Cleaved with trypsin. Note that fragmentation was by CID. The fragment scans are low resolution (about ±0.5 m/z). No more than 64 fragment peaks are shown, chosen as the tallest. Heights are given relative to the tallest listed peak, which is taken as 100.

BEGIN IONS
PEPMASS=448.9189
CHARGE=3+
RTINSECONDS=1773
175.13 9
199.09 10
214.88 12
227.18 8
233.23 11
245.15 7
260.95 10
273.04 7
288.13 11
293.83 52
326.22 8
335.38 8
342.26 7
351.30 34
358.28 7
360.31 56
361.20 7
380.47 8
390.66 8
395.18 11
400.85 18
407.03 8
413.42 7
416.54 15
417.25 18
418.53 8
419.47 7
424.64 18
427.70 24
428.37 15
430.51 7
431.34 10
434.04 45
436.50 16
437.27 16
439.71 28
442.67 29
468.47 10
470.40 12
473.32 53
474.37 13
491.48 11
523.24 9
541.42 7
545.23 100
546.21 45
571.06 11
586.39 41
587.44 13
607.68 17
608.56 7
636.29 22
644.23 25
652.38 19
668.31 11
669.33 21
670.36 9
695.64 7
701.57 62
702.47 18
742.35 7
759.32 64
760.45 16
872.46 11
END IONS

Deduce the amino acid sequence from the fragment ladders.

Precursor at m/z 448.9189 and 3+, hence neutral mass 1343.735 Da.

The y series goes from the C-terminus, and its starting value is water plus a proton (19.018):
y1 175.13: +156.11 = R
y2 360.31: +185.18 = K(+57.02)
y3 473.32: +113.01 = L/I
y4 586.39: +113.07 = L/I
y5 701.57: +115.18 = D
MH+ minus the last y ion: 643.17 = an unread stretch

Here is the b series, read from the N-terminus and starting from a proton (1.007):
b2 288.13: +287.12 = a gap that may be M + R, or T + W (this step gives no order)
b3 417.25: +129.12 = E
b4 545.23: +127.98 = K/Q
b5 644.23: +99.00 = V
b6 759.32: +115.09 = D
b7 872.46: +113.14 = L/I
Gap from the last b ion to MH+ - H2O: 454.27 = an unread stretch

What the steps support is {287.12}E(K/Q)VDLLK[Carbamidomethyl]R; they leave the rest open. L is written for L/I.

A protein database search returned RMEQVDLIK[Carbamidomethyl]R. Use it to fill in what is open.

287.12: RM, 287.142 by calculation
The whole peptide comes to 1343.734 Da, against 1343.735 measured.

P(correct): 0.90
Marked peaks: 545.23: b4, 759.32: b6, 701.57: y5, 360.31: y2, 473.32: y3, 293.83: y4++, 546.21: b4 isotope, 586.39: y4, 351.30: y5++, 644.23: b5, 427.70: b7-H2O++, 417.25: b3, 702.47: y5 isotope, 400.85: y6++, 760.45: b6 isotope, 474.37: y3 isotope, 587.44: y4 isotope, 288.13: b2, 872.46: b7, 175.13: y1, 380.47: b6++, 361.20: y2 isotope, 273.04: b4++, 742.35: b6-NH3